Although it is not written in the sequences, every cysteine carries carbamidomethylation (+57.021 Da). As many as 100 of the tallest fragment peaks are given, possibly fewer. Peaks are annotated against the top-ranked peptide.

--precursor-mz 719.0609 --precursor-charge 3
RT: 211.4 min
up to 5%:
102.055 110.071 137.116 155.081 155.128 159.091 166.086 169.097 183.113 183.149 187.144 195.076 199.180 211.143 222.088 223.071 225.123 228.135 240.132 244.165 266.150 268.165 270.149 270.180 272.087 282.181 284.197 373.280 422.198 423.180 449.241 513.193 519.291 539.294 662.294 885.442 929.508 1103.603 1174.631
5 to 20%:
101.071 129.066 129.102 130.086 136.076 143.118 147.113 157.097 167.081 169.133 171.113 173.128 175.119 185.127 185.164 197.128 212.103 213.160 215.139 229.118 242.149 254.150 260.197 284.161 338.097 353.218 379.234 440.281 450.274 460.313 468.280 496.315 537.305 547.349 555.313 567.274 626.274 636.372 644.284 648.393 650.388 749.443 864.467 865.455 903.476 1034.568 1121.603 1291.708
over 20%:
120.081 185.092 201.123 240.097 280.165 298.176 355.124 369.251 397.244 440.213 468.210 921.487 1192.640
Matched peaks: 147.113 is y1 +K; 260.197 is y2 +L; 373.280 is y3 +L; 187.144 is y3++; 460.313 is y4 +S; 547.349 is y5 +S; 648.393 is y6 +T; 749.443 is y7 +T; 864.467 is y8 +D; 921.487 is y9 +G; 1192.640 is y12 +ASI; 240.097 is b2 +(pyro)-QQ; 355.124 is b3 +D; 468.210 is b4 +I; 567.274 is b5 +V; 129.102 is y1-H2O; 130.086 is y1-NH3; 903.476 is y9-H2O; 1103.603 is y11-H2O; 1174.631 is y12-H2O; 222.088 is b2-H2O; 223.071 is b2-NH3; 338.097 is b3-NH3; 212.103 is a2; 440.213 is a4; 143.118 is VA-CO internal; 157.097 is PS-CO internal; 167.081 is PS-H2O internal; 169.133 is VP-CO internal; 171.113 is VA internal; 173.128 is SL-CO internal; 183.113 is SL-H2O internal; 185.092 is PS internal; 185.164 is IV-CO internal; 197.128 is VP internal; 201.123 is SL internal; 213.160 is IV internal; 229.118 is DI internal; 266.150 is VPS-H2O internal; 280.165 is PSL-H2O internal; 284.161 is VPS internal; 284.197 is LVA internal; 298.176 is PSL internal; 397.244 is IVPS internal; 468.280 is PSLVA internal; 555.313 is PSLVAS internal; 101.071 is immonium Q
Rank 1: (pyro)-QQDIVPSLVASIGDTTSSLLK
Match confidence: confident
Modified residues: cyclisation to pyroglutamate on the N-terminus | Precursor error: +8.8 ppm | Source protein: Intermembrane lipid transfer protein VPS13C (VPS13C, Q709C8) | Location: 589-609 | Taxon: Homo sapiens

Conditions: Organism: Homo sapiens. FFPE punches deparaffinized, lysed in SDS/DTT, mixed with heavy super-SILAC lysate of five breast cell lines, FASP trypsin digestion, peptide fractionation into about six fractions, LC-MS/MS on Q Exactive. Experimental condition: material: breast tumour tissue (FFPE) spiked with super-SILAC mix. Digestion protease: trypsin. For these spectra the fragmentation method was HCD.